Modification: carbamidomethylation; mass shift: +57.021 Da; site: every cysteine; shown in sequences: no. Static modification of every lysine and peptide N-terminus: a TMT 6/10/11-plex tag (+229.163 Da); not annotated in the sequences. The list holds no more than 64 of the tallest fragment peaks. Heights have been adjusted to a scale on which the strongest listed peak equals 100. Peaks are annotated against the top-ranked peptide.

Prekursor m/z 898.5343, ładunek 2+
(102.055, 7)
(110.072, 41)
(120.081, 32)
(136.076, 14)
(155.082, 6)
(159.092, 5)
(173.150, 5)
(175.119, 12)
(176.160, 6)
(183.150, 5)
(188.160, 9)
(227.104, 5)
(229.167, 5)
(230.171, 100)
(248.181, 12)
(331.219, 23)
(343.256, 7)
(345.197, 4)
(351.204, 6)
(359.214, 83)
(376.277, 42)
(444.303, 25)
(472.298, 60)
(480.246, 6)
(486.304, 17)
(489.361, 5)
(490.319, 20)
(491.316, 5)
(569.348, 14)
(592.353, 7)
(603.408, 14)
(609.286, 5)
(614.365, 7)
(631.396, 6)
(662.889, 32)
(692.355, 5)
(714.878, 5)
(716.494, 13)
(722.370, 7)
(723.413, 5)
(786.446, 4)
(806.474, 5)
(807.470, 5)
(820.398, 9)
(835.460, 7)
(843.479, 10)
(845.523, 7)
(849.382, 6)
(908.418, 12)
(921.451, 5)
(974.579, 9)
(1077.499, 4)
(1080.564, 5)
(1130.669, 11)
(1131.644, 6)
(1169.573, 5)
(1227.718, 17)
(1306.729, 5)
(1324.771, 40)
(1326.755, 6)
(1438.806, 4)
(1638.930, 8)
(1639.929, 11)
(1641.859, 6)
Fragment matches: 102.055 -> immonium E, 155.082 -> int. PG, 230.171 -> whole tag, 331.219 -> a1+, 351.204 -> int. PPGV, 359.214 -> b1+, 376.277 -> y1+, 444.303 -> a2+, 472.298 -> b2+, 480.246 -> int. PPGVE, 490.319 -> y2+, 569.348 -> b3+, 603.408 -> y3+, 609.286 -> int. PPGVEE, 614.365 -> y9++, 662.889 -> y10++, 716.494 -> y4+, 723.413 -> b5+, 845.523 -> y5+, 974.579 -> y6+, 1080.564 -> b8+, 1130.669 -> y8+, 1227.718 -> y9+, 1306.729 -> b10+, 1324.771 -> y10+
Best hit: ELPPGVEELLNK (0.99)
Monoisotopic mass: 1795.0497 Da
Precursor error: +2.4 ppm
Backbone bonds with an ion: 11 of 11
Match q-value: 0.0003
Observed mass: 1795.054 Da

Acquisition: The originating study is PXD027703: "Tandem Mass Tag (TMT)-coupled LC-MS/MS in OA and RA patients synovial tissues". Derived from Homo sapiens. Conditions of this sample: run type: fraction series; material: synovial tissue; mixed groups: rheumatoid arthritis pools and osteoarthritis pools; extract: high pH reversed-phase peptide fraction. Protease used: trypsin. Instrument = Q Exactive; fragmentation = HCD.